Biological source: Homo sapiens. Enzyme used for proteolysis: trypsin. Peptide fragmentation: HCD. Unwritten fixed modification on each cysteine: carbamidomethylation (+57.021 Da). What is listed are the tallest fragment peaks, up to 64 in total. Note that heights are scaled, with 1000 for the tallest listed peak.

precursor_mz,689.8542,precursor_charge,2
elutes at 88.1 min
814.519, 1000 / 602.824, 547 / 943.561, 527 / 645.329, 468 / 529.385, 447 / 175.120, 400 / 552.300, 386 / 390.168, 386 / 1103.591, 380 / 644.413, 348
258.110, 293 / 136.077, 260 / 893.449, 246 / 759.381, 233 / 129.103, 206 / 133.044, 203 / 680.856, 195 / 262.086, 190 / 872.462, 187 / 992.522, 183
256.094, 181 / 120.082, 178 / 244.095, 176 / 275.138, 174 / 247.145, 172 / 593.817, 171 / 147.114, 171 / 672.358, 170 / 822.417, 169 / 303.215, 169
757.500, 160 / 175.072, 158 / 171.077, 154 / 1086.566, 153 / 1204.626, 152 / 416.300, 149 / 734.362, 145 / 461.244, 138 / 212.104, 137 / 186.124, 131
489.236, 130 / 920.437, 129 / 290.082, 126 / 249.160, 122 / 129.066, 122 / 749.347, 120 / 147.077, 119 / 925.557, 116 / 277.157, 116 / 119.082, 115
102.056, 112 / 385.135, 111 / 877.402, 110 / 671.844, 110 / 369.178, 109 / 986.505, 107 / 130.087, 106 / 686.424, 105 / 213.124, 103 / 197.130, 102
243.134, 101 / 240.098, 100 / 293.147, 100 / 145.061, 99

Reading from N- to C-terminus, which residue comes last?
The residue is lysine (K).

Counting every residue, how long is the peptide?
Number of residues: 12.

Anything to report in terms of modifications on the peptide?
No, there is none to report.

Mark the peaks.
102.056 [Imm-E], 129.103 [y1-H2O], 130.087 [y1-NH3], 133.044 [Imm-C(cam)], 147.077 [a2], 147.114 [y1], 175.072 [b2], 258.110 [b3-H2O], 262.086 [int. TC], 290.082 [int. CE], 303.215 [y2], 416.300 [y3], 529.385 [y4], 552.300 [y9++], 593.817 [y10-H2O++], 602.824 [y10++], 644.413 [y5], 680.856 [prec-H2O++], 757.500 [y6], 814.519 [y7], 925.557 [y8-H2O], 943.561 [y8], 1086.566 [y9-NH3], 1103.591 [y9]

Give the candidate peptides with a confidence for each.
SSTCEGLDLLRK (almost certain, 99%)

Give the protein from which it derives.
Guanylyl cyclase C (GUCY2C, P25092), residues 97 to 108.

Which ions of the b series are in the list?
b2.

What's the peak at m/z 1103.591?
The annotation at m/z 1103.591 is y9, which stands for the last 9 residues (CEGLDLLRK), charge 1+.